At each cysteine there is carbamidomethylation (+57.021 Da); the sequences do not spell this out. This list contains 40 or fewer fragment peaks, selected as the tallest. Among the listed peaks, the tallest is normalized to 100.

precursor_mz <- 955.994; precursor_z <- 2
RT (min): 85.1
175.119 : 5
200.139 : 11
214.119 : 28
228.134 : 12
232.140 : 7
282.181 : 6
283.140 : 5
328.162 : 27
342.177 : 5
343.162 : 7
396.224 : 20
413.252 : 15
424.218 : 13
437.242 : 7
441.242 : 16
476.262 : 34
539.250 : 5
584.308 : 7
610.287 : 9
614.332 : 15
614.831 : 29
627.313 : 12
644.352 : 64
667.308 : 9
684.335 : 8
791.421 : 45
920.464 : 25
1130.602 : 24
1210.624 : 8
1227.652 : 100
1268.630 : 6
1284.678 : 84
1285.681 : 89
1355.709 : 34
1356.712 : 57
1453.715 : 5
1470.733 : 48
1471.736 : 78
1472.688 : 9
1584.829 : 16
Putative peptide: GGVNIDAGPPIEFPAPFGR
Confidence: 0.99
Mods: none | Formula: C88H131N23O25 | Theoretical neutral mass: 1909.9686 Da | Matched intensity: 90% | Cleavages seen: 13 of 18 | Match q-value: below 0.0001 | From protein: ATP citrate synthase (acl2, A0A8S8ZNP2) | Protein's organism: Sordaria macrospora | Precursor neutral mass: 1909.973 Da | Termini: one end was not made by the enzyme | Order not shown by the fragments: G1-V3, P10-I11, P14-A15, P16-F17
Ion assignments: 175.119 is y1, 200.139 is int(NI-CO), 214.119 is b3, 228.134 is int(NI), 232.140 is y2, 328.162 is b4, 343.162 is int(NID), 413.252 is a5, 424.218 is b5-NH3, 437.242 is int(PPIE), 441.242 is b5, 476.262 is y4, 539.250 is b6-NH3, 584.308 is int(PPIEF), 610.287 is b7-NH3, 614.332 is y11++, 627.313 is b7, 644.352 is y6, 667.308 is b8-NH3, 684.335 is b8, 791.421 is y7, 920.464 is y8, 1130.602 is y10, 1210.624 is y11-NH3, 1227.652 is y11, 1284.678 is y12, 1285.681 is y12 13C, 1355.709 is y13, 1356.712 is y13 13C, 1453.715 is y14-NH3, 1470.733 is y14, 1471.736 is y14 13C

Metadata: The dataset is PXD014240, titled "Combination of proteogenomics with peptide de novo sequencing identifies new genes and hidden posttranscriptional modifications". Biological source: Sordaria macrospora. Recorded for this sample: strain: R19027 (wild type); genotype: wild type; genome: PRJNA391581; material: mycelium; time: 7 days; medium: BMM liquid medium; method: trypsin digestion, pH 8. The protein sample was treated with trypsin for digestion.